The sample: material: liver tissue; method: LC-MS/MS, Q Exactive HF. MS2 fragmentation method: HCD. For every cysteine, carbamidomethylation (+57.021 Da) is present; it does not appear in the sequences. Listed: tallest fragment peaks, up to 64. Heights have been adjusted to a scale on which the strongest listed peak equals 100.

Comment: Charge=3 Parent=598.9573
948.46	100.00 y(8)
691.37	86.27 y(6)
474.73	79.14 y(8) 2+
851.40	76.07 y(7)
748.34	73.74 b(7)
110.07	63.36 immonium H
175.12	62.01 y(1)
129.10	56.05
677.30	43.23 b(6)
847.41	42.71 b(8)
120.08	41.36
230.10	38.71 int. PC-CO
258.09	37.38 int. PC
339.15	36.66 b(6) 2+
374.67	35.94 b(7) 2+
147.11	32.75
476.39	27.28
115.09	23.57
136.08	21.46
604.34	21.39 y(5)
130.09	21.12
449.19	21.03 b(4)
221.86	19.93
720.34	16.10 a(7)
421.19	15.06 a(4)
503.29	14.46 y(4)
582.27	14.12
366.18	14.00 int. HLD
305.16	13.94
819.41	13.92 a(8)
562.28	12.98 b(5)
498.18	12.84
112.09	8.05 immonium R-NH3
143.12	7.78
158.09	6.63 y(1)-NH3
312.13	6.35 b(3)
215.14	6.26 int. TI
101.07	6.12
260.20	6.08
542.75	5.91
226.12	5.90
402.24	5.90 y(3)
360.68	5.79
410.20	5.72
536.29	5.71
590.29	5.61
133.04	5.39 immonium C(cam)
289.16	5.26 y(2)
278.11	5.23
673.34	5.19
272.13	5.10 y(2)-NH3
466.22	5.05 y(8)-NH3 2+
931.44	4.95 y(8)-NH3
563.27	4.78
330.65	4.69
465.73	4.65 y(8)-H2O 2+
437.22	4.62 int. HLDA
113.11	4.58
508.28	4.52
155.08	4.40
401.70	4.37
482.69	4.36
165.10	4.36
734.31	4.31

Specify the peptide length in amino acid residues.
A total of 16 residues.

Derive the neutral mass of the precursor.
It comes to 1793.850 Da, via (m/z − 1.00728) × 3.

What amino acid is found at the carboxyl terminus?
Arginine (R)

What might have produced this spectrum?
SSHHLDAVPCSTTINR - 99%

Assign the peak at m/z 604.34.
The peak at m/z 604.34 is y(5): the last 5 residues (TTINR), charge 1+.

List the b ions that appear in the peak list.
b3, b4, b5, b6, b7 and b8.